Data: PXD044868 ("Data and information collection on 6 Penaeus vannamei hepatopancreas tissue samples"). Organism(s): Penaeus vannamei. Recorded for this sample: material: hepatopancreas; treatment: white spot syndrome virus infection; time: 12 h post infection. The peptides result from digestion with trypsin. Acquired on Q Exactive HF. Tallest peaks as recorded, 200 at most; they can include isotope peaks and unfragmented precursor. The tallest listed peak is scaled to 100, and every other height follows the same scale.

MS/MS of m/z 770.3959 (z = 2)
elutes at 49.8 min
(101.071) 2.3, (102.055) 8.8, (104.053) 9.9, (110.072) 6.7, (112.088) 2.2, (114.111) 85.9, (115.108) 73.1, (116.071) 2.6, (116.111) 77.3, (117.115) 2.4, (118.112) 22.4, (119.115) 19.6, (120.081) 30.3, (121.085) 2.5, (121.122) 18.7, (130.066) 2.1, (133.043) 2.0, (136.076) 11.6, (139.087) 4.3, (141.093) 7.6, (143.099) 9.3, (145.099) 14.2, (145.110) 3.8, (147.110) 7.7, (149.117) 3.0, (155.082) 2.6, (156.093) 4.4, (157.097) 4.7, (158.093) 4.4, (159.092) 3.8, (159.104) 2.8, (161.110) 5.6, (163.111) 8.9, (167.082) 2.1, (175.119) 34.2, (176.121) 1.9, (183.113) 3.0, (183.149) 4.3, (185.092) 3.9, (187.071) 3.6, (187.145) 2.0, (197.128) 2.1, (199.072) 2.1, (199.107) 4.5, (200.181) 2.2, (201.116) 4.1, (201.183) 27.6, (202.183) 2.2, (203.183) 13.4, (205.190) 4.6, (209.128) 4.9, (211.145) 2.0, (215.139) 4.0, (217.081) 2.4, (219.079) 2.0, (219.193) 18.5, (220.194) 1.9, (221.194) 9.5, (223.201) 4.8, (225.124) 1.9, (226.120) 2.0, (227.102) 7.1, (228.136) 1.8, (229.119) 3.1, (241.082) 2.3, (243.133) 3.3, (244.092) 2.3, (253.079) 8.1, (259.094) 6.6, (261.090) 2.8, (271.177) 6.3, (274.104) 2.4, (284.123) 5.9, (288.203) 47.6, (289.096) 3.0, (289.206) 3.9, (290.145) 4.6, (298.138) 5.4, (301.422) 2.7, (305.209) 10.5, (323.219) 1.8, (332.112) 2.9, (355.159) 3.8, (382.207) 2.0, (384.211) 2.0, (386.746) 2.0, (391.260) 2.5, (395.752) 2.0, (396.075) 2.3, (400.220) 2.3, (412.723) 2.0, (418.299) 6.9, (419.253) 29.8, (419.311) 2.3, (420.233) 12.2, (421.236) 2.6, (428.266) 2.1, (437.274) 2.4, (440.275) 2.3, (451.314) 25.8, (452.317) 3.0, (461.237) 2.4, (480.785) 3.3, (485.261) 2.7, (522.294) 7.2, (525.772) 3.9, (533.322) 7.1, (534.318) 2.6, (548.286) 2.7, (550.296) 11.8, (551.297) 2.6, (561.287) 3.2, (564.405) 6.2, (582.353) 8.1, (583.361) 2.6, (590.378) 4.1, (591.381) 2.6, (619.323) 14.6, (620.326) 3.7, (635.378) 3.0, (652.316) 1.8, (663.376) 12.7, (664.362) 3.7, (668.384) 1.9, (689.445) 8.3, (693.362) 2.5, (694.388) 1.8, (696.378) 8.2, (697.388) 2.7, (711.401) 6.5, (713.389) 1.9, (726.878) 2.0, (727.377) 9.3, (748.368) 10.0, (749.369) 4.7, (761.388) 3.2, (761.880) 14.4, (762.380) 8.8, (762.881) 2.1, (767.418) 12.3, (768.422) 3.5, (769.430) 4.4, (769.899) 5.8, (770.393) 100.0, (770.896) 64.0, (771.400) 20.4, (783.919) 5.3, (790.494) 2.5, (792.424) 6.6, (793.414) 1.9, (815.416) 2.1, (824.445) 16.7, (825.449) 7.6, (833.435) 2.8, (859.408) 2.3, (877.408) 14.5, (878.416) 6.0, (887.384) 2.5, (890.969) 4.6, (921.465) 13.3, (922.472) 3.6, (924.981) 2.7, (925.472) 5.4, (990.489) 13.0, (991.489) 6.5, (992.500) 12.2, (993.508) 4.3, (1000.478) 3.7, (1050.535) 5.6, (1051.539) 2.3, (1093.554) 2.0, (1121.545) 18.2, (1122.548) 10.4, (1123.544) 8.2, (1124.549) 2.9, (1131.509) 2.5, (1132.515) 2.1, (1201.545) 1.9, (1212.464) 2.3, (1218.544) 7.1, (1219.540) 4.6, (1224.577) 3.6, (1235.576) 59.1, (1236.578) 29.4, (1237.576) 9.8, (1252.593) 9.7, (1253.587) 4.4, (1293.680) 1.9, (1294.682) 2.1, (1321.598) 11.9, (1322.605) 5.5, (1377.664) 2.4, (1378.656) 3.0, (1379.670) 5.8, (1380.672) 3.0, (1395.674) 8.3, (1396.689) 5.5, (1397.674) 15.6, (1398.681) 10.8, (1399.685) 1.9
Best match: [iTRAQ8plex]-NMLEEAMEIR
Reliability: very strong
Molecular formula: C57[13C]7H110N17[15N]O21S2 | Theoretical neutral mass: 1538.7740 Da | Precursor mass error: +2.1 ppm | Explained intensity: 53% | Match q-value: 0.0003 | Precursor neutral mass: 1538.777 Da | Residues whose order the peaks leave open: M7-E8
Peak labels:
175.119 y1
288.203 y2
548.286 y4
619.323 y5
748.368 y6
877.408 y7
990.489 y8
1121.545 y9
419.253 b1
550.296 b2
663.376 b3
792.424 b4
921.465 b5
992.500 b6
1252.593 b8
158.093 y1-NH3
271.177 y2-NH3
400.220 y3-NH3
859.408 y7-H2O
391.260 a1
522.294 a2
635.378 a3
761.388 precursor-H2O 2+
761.880 precursor-NH3 2+
770.393 precursor 2+
215.139 int LE-CO
225.124 int LE-H2O
241.082 int EE-H2O
243.133 int LE
259.094 int EE
261.090 int ME
102.055 imm(E)
104.053 imm(M)
112.088 imm(R-NH3)
114.111 reporter ion
115.108 reporter ion
116.111 reporter ion
117.115 reporter ion
118.112 reporter ion
119.115 reporter ion
121.122 reporter ion
176.121 y1 iso1
289.206 y2 iso1
551.297 b2 iso1
620.326 y5 iso1
749.369 y6 iso1
762.380 precursor-NH3 2+ iso1
762.881 precursor-NH3 2+ iso2
770.896 precursor 2+ iso1
771.400 precursor 2+ iso2
878.416 y7 iso1
922.472 b5 iso1
991.489 y8 iso1
993.508 b6 iso1
1122.548 y9 iso1
1123.544 y9 iso2
1124.549 y9 iso3
1253.587 b8 iso1